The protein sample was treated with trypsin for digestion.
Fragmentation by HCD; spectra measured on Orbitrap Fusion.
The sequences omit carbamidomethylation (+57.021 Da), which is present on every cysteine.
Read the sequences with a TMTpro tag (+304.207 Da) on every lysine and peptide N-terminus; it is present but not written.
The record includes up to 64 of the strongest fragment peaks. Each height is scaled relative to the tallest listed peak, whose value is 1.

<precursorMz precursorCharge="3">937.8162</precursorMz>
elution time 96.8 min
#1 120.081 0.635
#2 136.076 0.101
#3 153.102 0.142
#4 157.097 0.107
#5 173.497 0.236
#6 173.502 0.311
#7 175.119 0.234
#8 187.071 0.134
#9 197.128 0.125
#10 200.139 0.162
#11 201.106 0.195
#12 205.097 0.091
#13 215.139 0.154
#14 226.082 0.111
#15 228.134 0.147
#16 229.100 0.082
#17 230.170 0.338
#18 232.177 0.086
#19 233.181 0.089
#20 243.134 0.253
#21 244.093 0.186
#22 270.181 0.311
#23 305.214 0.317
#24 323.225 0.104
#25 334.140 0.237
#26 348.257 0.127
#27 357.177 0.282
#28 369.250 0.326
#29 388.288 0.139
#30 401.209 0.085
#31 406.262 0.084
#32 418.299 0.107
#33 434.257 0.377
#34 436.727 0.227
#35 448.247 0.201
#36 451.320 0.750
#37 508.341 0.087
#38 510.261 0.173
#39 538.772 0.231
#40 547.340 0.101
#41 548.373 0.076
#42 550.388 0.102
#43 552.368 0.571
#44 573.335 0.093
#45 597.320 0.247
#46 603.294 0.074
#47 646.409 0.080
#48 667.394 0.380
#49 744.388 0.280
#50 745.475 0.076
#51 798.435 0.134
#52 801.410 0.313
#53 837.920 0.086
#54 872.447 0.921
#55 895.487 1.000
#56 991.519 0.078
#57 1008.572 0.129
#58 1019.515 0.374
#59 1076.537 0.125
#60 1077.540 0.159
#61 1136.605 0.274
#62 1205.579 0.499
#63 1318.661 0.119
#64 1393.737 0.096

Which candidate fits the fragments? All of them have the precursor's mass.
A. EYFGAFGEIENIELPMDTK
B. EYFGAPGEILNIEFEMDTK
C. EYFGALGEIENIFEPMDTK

EYFGAFGEIENIELPMDTK, labeled A.

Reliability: 0.99
Peaks accounted for:
451.320	y1
552.368	y2
667.394	y3
798.435	y4
895.487	y5
448.247	y5^2
1008.572	y6
434.257	b1
597.320	b2
744.388	b3
801.410	b4
872.447	b5
1019.515	b6
1076.537	b7
1205.579	b8
1318.661	b9
406.262	a1
991.519	a6
187.071	internal-GE
200.139	internal-NI-CO
201.106	internal-PM-CO
205.097	internal-FG
215.139	internal-EI-CO
226.082	internal-EN-H2O
228.134	internal-NI
229.100	internal-PM
243.134	internal-EI
244.093	internal-EN
334.140	internal-FGE
357.177	internal-IEN
120.081	immonium F
136.076	immonium Y
305.214	intact tag
1077.540	b7 isotope